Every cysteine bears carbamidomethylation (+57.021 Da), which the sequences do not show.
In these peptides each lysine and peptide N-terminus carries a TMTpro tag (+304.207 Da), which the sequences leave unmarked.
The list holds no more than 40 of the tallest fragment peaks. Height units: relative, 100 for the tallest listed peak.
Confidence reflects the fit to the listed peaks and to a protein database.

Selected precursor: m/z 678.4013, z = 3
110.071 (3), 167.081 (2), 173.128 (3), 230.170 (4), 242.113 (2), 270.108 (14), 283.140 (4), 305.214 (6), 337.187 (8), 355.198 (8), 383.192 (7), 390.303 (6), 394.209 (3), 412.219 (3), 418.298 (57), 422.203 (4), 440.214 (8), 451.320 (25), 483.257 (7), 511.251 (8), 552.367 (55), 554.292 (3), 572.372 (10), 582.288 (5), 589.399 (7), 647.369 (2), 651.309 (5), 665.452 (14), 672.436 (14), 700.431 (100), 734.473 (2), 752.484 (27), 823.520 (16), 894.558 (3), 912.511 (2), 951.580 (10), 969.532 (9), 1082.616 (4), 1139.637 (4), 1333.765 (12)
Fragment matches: 451.320 y1, 552.367 y2, 665.452 y3, 752.484 y4, 823.520 y5, 894.558 y6, 951.580 y7, 1333.765 y11, 418.298 b1, 572.372 b3, 700.431 b4, 912.511 b6, 969.532 b7, 1082.616 b8, 1139.637 b9, 734.473 y4-H2O, 390.303 a1, 672.436 a4, 270.108 internal PN[Deamidated]G, 283.140 internal PGQ, 383.192 internal PN[Deamidated]GL, 440.214 internal PN[Deamidated]GLG, 511.251 internal PN[Deamidated]GLGA, 305.214 tag ion
Best match: LPGQPN[Deamidated]GLGAASITK (prob. 95%)
Mods: deamidation on N6 | Monoisotopic mass: 2032.1814 Da | Share of listed intensity explained: 86% | Cleavages seen: 12 of 14 | Species: Rattus norvegicus | Stretches of unproven order: P2-G3, P5-N6

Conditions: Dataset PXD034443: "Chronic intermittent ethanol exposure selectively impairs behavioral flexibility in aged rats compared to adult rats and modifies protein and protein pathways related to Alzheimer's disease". Sample from Rattus norvegicus. Sample details: material: hippocampus; time: young adult (8 weeks old at start); tmt mix: ethanol gavage and water gavage rats; fraction: 8. Peptides were produced with trypsin as the protease. Source instrument: Q Exactive HF.